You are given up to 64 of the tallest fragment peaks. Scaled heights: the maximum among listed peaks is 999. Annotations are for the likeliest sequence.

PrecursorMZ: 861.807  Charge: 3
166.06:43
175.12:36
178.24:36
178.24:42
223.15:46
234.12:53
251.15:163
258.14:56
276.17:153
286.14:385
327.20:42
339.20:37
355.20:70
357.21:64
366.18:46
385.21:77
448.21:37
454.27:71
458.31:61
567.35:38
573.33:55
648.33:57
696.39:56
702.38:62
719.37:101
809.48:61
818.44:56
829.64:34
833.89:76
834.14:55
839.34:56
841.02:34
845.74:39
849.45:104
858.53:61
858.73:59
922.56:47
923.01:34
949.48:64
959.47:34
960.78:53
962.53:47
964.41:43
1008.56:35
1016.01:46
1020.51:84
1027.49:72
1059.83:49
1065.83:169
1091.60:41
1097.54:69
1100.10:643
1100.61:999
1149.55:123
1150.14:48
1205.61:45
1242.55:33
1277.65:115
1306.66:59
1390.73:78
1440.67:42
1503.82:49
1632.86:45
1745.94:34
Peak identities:
175.12  y1 +R
276.17  y2 +T
448.21  y4 +GD
648.33  y6 +SL
719.37  y7 +A
818.44  y8 +V
949.48  y9 +M
1020.51  y10 +A
1149.55  y11 +E
1277.65  y12 +K
1390.73  y13 +L
1503.82  y14 +L
1632.86  y15 +E
1745.94  y16 +L
923.01  y17^2 +V
1100.10  y21^2
286.14  b3 +GDL
385.21  b4 +V
1091.60  y21-NH3^2
258.14  a3
357.21  a4
355.20  int. PSGI
454.27  int. PSGIV
567.35  int. PSGIVL
1100.61  y21^2 M+1
Peptide candidates:
  GDLVPSGIVLELLKEAMVASLGDTR, secure
PTMs: none
Elemental formula: C113H195N29O37S
Share of listed intensity explained: 61%
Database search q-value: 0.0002
Source protein: Adenylate kinase isoenzyme 5 (AK5, Q9Y6K8)
Neutral mass: 2582.399 Da
Order taken from the database: G1-L3, P5-I8, S20-L21, G22-D23

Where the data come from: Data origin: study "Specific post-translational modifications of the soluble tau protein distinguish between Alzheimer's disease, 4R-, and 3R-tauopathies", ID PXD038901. The sample under study is from Homo sapiens. Sample conditions: material: post mortem brain cortex. For digestion, trypsin was used. Recorded with HCD fragmentation (instrument: Orbitrap Fusion Lumos).